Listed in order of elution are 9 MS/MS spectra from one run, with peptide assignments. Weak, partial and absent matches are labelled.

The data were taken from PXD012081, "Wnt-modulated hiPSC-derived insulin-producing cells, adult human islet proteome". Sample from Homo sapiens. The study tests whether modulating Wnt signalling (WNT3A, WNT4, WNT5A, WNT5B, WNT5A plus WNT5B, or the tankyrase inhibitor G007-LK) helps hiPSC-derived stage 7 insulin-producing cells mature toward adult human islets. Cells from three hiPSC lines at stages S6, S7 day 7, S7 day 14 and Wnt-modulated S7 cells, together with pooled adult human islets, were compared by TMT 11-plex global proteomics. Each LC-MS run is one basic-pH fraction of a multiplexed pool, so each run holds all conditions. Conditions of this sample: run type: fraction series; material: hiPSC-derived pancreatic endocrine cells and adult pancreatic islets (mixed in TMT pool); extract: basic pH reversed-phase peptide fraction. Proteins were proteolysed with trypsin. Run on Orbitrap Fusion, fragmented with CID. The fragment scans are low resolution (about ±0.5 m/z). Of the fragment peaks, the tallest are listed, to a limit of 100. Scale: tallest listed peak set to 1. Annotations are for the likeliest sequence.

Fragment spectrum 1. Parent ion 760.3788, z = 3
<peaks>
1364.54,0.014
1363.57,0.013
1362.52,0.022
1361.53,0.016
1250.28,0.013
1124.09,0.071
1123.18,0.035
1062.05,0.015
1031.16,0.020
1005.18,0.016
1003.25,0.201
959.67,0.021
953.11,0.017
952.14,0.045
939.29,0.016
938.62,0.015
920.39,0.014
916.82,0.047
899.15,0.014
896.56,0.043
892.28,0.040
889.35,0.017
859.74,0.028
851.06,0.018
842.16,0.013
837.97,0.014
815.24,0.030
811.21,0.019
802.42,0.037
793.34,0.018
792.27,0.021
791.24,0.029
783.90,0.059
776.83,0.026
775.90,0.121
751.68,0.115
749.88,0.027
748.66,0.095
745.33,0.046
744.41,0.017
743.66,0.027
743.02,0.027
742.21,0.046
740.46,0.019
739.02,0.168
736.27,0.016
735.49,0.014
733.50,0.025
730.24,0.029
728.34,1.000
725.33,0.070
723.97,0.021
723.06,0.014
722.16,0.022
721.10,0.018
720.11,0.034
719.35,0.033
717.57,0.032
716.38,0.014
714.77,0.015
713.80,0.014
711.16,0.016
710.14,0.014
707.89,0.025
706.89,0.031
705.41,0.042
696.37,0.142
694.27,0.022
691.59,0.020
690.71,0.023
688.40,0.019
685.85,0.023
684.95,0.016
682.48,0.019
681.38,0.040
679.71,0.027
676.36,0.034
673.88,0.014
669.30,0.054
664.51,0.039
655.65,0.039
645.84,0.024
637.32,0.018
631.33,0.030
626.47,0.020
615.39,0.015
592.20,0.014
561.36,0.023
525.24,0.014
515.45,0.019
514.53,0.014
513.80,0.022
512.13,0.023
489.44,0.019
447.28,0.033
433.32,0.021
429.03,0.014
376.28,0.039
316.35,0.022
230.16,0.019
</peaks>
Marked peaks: y1 = 376.28; y2 = 447.28; y3 = 561.36; y10 2+ = 664.51; y4 = 676.36; b10 2+ = 694.27; a4 = 696.37; y5 = 791.24; b12 2+ = 802.42; y6 = 892.28; b14 2+ = 916.82
Matches:
* [TMT6plex]-MYLSNNPNSHTDN[Deamidated]NAK[TMT6plex]: 75%
* [TMT6plex]-MYLSNNPNSHTDNN[Deamidated]AK[TMT6plex]: 10%
Protein: Transcription factor AP-2-alpha (TFAP2A, P05549)

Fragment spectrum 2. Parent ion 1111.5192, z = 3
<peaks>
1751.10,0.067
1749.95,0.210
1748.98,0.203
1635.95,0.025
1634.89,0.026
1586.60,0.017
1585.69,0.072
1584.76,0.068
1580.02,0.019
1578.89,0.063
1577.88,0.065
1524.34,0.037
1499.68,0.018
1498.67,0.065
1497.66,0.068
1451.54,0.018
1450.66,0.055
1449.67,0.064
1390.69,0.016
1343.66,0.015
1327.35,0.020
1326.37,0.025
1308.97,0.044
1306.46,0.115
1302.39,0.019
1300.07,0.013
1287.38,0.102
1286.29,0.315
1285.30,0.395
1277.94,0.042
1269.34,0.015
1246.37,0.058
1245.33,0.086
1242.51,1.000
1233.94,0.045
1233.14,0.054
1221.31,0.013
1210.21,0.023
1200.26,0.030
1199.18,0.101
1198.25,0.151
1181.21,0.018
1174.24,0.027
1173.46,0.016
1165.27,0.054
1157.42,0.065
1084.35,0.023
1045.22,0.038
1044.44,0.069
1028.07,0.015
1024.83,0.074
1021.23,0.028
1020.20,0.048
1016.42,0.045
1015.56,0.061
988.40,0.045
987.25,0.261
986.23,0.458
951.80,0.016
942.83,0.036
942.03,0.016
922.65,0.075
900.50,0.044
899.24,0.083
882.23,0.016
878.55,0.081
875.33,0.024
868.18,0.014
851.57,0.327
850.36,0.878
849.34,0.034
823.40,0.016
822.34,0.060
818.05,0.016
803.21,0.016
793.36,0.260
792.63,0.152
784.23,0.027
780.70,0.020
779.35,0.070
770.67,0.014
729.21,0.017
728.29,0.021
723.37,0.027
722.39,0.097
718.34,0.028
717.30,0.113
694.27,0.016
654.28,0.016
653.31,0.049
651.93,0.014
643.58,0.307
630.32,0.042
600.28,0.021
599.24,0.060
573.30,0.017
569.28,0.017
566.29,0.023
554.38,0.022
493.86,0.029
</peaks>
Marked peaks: b4 = 554.38; y6 = 630.32; y13 2+ = 643.58; y7 = 717.30; y7 13C = 718.34; b6 = 722.39; b6 13C = 723.37; b7 = 779.35; y16 2+ = 792.63; b8 = 850.36; y18 2+ = 878.55; y10 = 986.23; y10 13C = 987.25; y21 2+ = 1044.44; y25 2+ = 1242.51; b12 = 1245.33; b12 13C = 1246.37; y13 = 1285.30; y13 13C = 1286.29; y27 2+ = 1306.46; b14 = 1449.67; b14 13C = 1450.66; b15 = 1577.88; b15 13C = 1578.89; y16 = 1584.76; y16 13C = 1585.69; b16 = 1634.89; b16 13C = 1635.95; b17 = 1748.98; b17 13C = 1749.95
Matches:
* [TMT6plex]-GPP[Oxidation]GPAGAP[Oxidation]GPQGFQGNP[Oxidation]GEP[Oxidation]GEP[Oxidation]GVSGPM[Oxidation]GPR: 40%
* [TMT6plex]-GPP[Oxidation]GPAGAP[Oxidation]GPQGFQGNP[Oxidation]GEP[Oxidation]GEP[Oxidation]GVSGP[Oxidation]MGPR: 15%
* [TMT6plex]-GPP[Oxidation]GPAGAP[Oxidation]GPQGFQGNP[Oxidation]GEP[Oxidation]GEP[Oxidation]GVSGPMGP[Oxidation]R: 15%

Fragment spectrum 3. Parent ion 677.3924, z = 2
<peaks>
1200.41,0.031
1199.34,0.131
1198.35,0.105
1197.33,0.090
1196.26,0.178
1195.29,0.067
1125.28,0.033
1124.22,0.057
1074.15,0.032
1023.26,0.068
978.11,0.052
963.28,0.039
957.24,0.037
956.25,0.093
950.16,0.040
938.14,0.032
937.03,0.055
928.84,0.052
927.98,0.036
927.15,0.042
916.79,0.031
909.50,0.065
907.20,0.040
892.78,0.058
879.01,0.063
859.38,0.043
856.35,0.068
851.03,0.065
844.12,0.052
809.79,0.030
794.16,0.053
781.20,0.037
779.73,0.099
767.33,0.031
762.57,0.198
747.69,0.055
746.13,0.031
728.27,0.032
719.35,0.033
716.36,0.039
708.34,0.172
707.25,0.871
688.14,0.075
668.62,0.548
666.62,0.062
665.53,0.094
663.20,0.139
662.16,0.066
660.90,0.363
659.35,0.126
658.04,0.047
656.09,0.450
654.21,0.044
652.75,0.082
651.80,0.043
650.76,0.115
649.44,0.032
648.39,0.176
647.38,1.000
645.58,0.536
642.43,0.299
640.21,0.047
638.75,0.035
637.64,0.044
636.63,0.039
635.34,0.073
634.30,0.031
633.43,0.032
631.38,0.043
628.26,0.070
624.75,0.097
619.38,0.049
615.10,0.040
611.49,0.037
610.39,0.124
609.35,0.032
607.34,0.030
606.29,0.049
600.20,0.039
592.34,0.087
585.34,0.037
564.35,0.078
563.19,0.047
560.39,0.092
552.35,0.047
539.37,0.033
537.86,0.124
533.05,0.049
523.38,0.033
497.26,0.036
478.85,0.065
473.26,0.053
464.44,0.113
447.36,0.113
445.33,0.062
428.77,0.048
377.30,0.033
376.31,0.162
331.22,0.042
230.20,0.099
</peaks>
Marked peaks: b1 = 331.22; y1 = 376.31; y1 13C = 377.30; b2 = 445.33; y2 = 447.36; y3 = 560.39; a3 = 564.35; b3 = 592.34; y4 = 647.38; y4 13C = 648.39; prec-H2O 2+ = 668.62; b4 = 707.25; b4 13C = 708.34; y5 = 762.57; y6 = 909.50
Matches:
* [TMT6plex]-TNFN[Deamidated]SIAK[TMT6plex]: 99%
Protein: sn-1-specific diacylglycerol lipase ABHD11 (ABHD11, Q8NFV4) | Order not fixed by the main ion series: none

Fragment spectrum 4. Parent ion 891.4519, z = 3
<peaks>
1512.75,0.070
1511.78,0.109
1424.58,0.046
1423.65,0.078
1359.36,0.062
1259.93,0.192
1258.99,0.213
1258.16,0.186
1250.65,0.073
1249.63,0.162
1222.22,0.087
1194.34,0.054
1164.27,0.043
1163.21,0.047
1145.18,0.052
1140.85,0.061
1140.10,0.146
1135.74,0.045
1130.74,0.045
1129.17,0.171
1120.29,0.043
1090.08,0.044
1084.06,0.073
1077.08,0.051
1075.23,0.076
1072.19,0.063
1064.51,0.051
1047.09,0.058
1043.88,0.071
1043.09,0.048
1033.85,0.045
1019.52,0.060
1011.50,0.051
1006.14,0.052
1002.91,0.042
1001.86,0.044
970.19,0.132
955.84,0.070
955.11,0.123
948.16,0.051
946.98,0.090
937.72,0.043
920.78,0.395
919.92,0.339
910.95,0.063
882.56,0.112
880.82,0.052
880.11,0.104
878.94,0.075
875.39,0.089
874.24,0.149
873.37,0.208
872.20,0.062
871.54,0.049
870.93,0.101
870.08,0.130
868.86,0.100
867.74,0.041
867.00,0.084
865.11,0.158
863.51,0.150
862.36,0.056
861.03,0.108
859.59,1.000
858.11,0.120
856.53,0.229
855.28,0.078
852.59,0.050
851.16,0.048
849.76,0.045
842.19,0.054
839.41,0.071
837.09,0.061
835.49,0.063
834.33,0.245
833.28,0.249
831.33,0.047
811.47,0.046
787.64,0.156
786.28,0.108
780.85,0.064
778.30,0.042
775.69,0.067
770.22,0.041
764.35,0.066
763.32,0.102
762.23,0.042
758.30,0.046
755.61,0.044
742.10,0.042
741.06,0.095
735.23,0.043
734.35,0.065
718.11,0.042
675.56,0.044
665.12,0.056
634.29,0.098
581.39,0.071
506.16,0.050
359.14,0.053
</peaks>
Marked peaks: b3 = 634.29; y6 = 734.35; b4 = 763.32; b4 13C = 764.35; y7 = 833.28; a5 = 863.51; b5-H2O = 873.37; b5-H2O 13C = 874.24; b13 2+ = 919.92; y16 2+ = 955.11; y17 2+ = 1019.52; b15 2+ = 1043.09; y19 2+ = 1140.10
Matches:
* [TMT6plex]-YLQEQNRPYSSQDVFGNLQR at M+1: 60%
* [TMT6plex]-YLQEQNRPYSSQDVFGN[Deamidated]LQR: 10%
* [TMT6plex]-YLQEQN[Deamidated]RPYSSQDVFGNLQR: 10%

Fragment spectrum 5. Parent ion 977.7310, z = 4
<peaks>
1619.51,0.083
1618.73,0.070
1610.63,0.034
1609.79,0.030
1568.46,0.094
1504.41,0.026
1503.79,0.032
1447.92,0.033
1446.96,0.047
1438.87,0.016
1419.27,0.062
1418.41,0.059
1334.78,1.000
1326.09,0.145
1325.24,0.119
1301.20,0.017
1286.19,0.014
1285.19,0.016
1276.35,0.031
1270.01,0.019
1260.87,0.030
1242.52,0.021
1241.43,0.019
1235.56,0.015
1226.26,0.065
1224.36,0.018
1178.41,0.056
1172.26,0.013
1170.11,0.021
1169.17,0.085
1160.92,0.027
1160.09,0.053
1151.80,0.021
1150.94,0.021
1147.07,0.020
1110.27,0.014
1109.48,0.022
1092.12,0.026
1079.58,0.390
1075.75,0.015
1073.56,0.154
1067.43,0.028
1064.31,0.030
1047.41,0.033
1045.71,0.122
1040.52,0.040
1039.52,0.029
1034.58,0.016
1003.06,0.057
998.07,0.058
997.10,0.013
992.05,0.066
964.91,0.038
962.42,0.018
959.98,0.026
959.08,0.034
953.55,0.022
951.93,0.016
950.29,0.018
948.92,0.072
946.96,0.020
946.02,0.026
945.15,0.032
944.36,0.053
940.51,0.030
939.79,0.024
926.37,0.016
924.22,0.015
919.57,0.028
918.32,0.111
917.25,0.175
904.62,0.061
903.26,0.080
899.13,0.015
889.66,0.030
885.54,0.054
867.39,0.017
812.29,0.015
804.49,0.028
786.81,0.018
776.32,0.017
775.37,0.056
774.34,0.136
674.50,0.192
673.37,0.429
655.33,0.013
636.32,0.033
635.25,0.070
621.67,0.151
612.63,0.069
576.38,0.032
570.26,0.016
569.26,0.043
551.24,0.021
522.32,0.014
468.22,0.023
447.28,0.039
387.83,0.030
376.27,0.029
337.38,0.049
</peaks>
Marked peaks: no assignments
Matches: no reliable match

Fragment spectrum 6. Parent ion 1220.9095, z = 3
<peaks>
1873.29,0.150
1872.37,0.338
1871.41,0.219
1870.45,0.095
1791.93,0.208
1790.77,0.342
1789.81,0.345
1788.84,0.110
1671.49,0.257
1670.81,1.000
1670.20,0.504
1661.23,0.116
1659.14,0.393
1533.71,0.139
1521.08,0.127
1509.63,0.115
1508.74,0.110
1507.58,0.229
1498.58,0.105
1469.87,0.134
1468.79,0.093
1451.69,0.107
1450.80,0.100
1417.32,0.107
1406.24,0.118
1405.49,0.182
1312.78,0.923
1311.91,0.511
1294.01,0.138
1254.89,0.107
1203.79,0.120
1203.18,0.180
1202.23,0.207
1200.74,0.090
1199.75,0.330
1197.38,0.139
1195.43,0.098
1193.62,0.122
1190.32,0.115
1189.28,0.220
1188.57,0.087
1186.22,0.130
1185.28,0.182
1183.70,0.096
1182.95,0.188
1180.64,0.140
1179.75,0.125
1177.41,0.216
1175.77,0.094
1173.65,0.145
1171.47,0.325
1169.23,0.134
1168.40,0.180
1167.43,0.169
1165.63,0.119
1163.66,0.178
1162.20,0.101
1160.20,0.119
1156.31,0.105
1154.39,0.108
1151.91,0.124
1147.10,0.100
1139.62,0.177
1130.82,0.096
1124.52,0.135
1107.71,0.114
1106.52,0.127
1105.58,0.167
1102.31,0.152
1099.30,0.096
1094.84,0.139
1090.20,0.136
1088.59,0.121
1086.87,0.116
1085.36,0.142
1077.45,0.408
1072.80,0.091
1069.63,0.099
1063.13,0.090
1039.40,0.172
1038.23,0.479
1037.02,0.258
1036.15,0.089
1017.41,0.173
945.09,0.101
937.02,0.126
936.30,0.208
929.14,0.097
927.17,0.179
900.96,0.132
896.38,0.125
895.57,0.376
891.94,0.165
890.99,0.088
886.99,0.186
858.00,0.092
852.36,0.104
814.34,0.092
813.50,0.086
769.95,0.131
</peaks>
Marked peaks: no assignments
Matches: unknown

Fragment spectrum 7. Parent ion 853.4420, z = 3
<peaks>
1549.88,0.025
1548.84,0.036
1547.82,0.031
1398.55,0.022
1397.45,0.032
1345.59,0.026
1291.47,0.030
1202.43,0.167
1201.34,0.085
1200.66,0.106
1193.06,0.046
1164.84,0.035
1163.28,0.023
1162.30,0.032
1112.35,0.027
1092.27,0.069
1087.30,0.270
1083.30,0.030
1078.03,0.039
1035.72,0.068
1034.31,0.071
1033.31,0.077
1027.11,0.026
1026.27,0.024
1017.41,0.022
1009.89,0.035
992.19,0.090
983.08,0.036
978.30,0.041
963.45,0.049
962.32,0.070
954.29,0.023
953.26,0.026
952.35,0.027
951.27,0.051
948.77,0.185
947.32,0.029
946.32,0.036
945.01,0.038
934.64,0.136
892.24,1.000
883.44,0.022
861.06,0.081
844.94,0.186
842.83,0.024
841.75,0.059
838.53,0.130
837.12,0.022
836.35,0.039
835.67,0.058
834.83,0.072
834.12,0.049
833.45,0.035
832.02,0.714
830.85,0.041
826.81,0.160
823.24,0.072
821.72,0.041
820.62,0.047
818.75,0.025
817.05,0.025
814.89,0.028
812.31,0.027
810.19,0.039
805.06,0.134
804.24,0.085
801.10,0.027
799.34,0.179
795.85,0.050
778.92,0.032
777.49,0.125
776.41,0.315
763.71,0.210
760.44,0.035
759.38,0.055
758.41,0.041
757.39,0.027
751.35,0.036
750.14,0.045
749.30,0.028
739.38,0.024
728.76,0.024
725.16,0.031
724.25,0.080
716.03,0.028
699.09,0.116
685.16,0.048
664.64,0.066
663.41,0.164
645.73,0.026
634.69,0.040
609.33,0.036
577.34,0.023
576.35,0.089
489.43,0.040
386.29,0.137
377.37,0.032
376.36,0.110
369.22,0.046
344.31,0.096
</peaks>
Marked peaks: y1 = 376.36; y1 13C = 377.37; b1 = 386.29; y2 = 489.43; y3 = 576.35; y3 13C = 577.34; y4 = 663.41; b9 2+ = 699.09; y11 2+ = 724.25; b10 2+ = 763.71; y5 = 776.41; y5 13C = 777.49; b11 2+ = 799.34; y12 2+ = 804.24; b5 = 838.53; y13 2+ = 861.06; b13 2+ = 892.24; y14 2+ = 934.64; b14 2+ = 948.77; b15 2+ = 992.19; y17 2+ = 1087.30
Matches:
* [TMT6plex]-RPGC[Trioxidation]FLC[Carbamidomethyl]REEAADLSSLK[TMT6plex]: 85%
Protein: Peroxiredoxin-like 2A (PRXL2A, Q9BRX8) | Order not fixed by the main ion series: P2-C4, R8-E9, A12-D13

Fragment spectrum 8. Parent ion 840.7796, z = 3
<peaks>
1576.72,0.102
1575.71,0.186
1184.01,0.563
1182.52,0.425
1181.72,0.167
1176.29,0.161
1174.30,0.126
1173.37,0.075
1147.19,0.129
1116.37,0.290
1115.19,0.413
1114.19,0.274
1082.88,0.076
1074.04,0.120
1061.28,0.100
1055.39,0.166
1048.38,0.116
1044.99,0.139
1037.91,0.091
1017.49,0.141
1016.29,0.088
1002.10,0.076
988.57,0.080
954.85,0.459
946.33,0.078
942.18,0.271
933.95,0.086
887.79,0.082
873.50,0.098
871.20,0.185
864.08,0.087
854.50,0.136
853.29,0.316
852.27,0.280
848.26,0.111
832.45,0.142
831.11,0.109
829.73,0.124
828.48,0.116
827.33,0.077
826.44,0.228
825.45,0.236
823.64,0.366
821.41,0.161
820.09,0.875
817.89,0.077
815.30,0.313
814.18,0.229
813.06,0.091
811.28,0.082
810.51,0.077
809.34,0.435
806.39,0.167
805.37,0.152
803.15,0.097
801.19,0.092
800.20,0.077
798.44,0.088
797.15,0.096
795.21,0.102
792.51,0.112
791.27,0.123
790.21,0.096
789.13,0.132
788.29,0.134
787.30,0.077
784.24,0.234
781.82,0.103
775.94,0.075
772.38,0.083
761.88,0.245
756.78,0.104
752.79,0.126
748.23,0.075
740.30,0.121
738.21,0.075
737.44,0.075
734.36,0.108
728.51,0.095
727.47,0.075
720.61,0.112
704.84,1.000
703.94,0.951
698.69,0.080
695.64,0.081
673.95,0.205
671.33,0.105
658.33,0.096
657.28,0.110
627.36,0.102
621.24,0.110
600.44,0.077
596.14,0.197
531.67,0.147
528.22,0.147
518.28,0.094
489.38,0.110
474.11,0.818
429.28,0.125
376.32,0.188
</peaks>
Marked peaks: y1 = 376.32; y3 = 518.28; y9 2+ = 703.94; b5 = 737.44; b13 2+ = 823.64; b6 = 852.27; y13 2+ = 942.18; y5 = 946.33; b14 2+ = 1002.10
Matches:
* [TMT6plex]-GFGFVDFN[Deamidated]SEEDAK[TMT6plex]AAK[TMT6plex]: 95%
Protein: Nucleolin (NCL, P19338) | Order not fixed by the main ion series: G1-F4, F7-N8, S9-D12

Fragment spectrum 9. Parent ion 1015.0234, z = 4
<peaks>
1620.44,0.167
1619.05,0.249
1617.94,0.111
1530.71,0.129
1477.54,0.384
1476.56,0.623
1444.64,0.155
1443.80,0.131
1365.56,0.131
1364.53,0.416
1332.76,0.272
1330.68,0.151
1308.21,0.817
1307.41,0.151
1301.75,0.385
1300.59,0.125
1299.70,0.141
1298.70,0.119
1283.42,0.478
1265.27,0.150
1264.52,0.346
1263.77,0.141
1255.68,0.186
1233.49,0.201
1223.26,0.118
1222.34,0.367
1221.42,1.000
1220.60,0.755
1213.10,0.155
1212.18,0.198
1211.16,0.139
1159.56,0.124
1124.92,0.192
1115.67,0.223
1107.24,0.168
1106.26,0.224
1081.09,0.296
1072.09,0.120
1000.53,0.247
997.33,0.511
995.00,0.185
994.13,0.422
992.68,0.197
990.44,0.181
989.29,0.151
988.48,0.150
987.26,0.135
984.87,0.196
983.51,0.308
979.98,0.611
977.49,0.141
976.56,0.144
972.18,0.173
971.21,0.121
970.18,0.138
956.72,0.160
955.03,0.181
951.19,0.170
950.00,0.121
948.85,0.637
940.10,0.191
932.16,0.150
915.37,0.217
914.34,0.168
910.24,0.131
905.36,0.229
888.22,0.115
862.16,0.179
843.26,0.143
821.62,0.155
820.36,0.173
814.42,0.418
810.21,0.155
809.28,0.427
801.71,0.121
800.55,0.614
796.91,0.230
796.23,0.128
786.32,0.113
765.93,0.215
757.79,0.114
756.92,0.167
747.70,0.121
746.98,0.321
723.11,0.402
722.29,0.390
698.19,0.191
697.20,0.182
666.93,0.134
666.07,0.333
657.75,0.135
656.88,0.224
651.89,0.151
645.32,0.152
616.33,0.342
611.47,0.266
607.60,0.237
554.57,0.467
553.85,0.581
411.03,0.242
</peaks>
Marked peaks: y3 2+ = 411.03; y6 2+ = 553.85; y7 2+ = 611.47; b10 2+ = 616.33; b4 = 645.32; b11 2+ = 666.07; b12 2+ = 722.29; y10 2+ = 746.98; b13 2+ = 765.93; y19 3+ = 814.42; y12 2+ = 862.16; b16 2+ = 915.37; b7-NH3 = 983.51; b7 = 1000.53; b19 2+ = 1081.09; b20 2+ = 1124.92; y19 2+ = 1220.60; y7 = 1221.42; y7 13C = 1222.34; b22 2+ = 1233.49; y20 2+ = 1264.52; b23 2+ = 1283.42; b11 = 1330.68; b24 2+ = 1332.76; y22 2+ = 1364.53; b12 = 1443.80; b27 2+ = 1476.56; b13 = 1530.71; b14 = 1617.94
Matches:
* [TMT6plex]-RGSDELLSGSVLSSPNSNMSSMVVTAN[Deamidated]GNDSK[TMT6plex]K[TMT6plex]: 95%
Protein: Polypyrimidine tract-binding protein 2 (PTBP2, Q9UKA9) | Order not fixed by the main ion series: R1-D4, E5-L7, S8-S10, P15-N16, S17-M19, T25-A26, G28-D30, S31-K33